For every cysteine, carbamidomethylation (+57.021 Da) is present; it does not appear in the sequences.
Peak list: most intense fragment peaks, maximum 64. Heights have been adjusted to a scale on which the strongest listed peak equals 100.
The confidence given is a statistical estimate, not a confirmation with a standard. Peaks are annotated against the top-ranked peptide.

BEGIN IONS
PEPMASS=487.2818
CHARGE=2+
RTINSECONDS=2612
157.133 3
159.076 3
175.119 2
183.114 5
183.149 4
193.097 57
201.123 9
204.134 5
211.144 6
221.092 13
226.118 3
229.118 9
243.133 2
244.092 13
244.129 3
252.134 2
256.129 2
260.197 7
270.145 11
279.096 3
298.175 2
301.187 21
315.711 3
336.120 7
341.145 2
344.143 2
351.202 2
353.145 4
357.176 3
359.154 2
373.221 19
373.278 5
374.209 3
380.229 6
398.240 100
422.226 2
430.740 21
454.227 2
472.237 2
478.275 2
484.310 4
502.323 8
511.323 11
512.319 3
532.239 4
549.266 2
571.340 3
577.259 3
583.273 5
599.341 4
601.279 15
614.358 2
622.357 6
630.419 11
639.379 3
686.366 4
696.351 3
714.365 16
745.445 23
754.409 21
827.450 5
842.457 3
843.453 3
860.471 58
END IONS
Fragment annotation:
| m/z | ion |
|---|---|
| 201.123 | a(2) |
| 229.118 | b(2) |
| 260.197 | y(2) |
| 315.711 | y(5)^2 |
| 344.143 | b(3) |
| 359.154 | DDK internal |
| 373.221 | y(6)^2 |
| 373.278 | y(3) |
| 422.226 | y(7)-NH3^2 |
| 430.740 | y(7)^2 |
| 454.227 | b(4)-H2O |
| 472.237 | b(4) |
| 478.275 | p-H2O^2 |
| 484.310 | y(4)-H2O |
| 502.323 | y(4) |
| 583.273 | b(5)-H2O |
| 601.279 | b(5) |
| 630.419 | y(5) |
| 686.366 | a(6) |
| 696.351 | b(6)-H2O |
| 714.365 | b(6) |
| 745.445 | y(6) |
| 827.450 | b(7) |
| 842.457 | y(7)-H2O |
| 843.453 | y(7)-NH3 |
| 860.471 | y(7) |
Peptide call: IDDKELLK [confident]
PTMs: none
Formula: C43H76N10O15
Explained intensity: 41%
Bonds covered: 7 of 7
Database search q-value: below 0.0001
Protein's organism: Aquifex aeolicus
Residues whose order the peaks leave open: none
Probable second peptide in the scan: GYDQLPPGK, 2+, precursor 487.75. Ions: y(2) 204.134, b(2) 221.092, y(3) 301.187, b(3) 336.120, y(4) 398.240, y(5) 511.323, b(5) 577.259, y(6) 639.379, y(7) 754.409

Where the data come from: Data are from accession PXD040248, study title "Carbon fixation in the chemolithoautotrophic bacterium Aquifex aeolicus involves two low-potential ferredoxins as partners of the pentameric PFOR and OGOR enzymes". Sampled organism(s): Aquifex aeolicus. Conditions of this sample: strain: VF5; material: cells; medium: SME mineral medium with thiosulfate under H2/CO2; time: late exponential phase; extract: total protein extract (5% SDS), S-Trap digestion. Enzymatic digestion was performed using trypsin. The mass spectrometer used was Q Exactive, with HCD as the fragmentation method.